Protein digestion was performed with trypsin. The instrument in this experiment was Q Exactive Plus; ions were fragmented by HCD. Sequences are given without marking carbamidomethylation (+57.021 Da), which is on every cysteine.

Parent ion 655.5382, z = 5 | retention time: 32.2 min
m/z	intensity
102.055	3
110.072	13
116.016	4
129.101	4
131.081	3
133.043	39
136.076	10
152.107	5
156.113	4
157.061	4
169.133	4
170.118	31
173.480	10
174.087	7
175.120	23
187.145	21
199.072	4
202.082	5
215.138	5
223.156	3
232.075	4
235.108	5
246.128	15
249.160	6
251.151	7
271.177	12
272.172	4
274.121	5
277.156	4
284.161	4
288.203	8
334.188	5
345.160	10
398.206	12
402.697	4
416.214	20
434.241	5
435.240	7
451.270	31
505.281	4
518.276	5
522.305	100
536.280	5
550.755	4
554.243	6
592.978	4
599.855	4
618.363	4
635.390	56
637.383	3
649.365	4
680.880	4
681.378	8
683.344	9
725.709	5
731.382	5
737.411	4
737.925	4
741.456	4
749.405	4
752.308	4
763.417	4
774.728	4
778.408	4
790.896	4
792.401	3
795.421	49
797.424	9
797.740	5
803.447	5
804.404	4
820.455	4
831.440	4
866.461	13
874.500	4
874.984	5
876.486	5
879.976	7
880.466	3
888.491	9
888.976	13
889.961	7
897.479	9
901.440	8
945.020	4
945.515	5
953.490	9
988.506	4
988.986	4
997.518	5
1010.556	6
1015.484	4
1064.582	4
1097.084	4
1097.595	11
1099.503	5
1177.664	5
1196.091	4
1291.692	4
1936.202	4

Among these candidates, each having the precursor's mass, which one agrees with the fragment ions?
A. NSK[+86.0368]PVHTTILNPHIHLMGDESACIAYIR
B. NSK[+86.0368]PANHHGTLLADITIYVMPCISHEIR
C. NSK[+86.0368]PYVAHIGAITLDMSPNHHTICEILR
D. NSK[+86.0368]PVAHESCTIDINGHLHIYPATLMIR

Which one? A, NSK[+86.0368]PVHTTILNPHIHLMGDESACIAYIR.

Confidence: 0.90
Ion assignments: 102.055: immonium E, 110.072: immonium H, 133.043: immonium C(cam), 136.076: immonium Y, 174.087: a2, 175.120: y1, 187.145: TI-CO internal, 202.082: b2, 215.138: TI internal, 223.156: HI-CO internal, 232.075: AC internal, 235.108: AY internal, 246.128: CI-CO internal, 249.160: YI-CO internal, 251.151: HI internal, 271.177: y2-NH3, 274.121: CI internal, 277.156: YI internal, 288.203: y2, 334.188: PVH internal, 345.160: ACI internal, 398.206: y6++, 416.214: b3, 434.241: y3-NH3, 435.240: PVHT internal, 451.270: y3, 505.281: y4-NH3, 522.305: y4, 618.363: y5-NH3, 635.390: y5, 649.365: PVHTTI internal, 731.382: b19+++, 749.405: b6, 763.417: b13++, 795.421: y6, 866.461: y7, 879.976: b15-NH3++, 888.491: b15++, 945.020: b16++, 945.515: b16++ isotope, 953.490: y8, 1010.556: b17++, 1064.582: b9, 1177.664: b10, 1196.091: b21-NH3++, 1291.692: b11